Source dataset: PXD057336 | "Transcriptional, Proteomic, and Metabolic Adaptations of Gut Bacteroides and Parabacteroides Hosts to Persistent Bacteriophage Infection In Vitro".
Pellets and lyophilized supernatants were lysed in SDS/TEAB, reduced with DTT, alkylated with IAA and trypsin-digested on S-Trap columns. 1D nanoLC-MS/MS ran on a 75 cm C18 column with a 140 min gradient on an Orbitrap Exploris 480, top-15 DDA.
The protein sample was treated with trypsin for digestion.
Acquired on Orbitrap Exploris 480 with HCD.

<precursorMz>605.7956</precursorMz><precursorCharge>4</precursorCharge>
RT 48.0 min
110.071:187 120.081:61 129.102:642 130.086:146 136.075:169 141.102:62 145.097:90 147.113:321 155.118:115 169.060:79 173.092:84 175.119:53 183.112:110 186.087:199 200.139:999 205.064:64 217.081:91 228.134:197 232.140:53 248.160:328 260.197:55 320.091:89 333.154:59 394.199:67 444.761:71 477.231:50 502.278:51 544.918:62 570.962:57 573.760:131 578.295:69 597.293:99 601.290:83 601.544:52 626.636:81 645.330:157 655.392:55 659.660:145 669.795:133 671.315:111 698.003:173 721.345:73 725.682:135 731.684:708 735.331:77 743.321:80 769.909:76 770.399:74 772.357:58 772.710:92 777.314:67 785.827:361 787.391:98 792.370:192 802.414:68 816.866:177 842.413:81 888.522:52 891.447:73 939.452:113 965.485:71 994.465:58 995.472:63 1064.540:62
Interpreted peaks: 110.071: imm H, 129.102: y1-H2O, 130.086: y1-NH3, 147.113: y1, 200.139: a2, 217.081: internal-TD, 228.134: b2, 444.761: y8 2+, 502.278: y9 2+, 601.290: precursor-H2O 4+, 601.544: precursor-NH3 4+, 626.636: y17 3+, 659.660: y18 3+, 698.003: y19 3+, 721.345: y13 2+, 731.684: y20 3+, 842.413: y15 2+, 888.522: y8, 939.452: y17 2+
Likeliest peptide: NITDVGHLEHDADDGEDKIAKK - strong
Calculated mass: 2419.1615 Da
Precursor error: -3.4 ppm
Explained intensity: 48%
Precursor neutral mass: 2419.153 Da
Order not fixed by the main ion series: N1-I2, G6-H7, L8-E9, H10-D13, G15-K21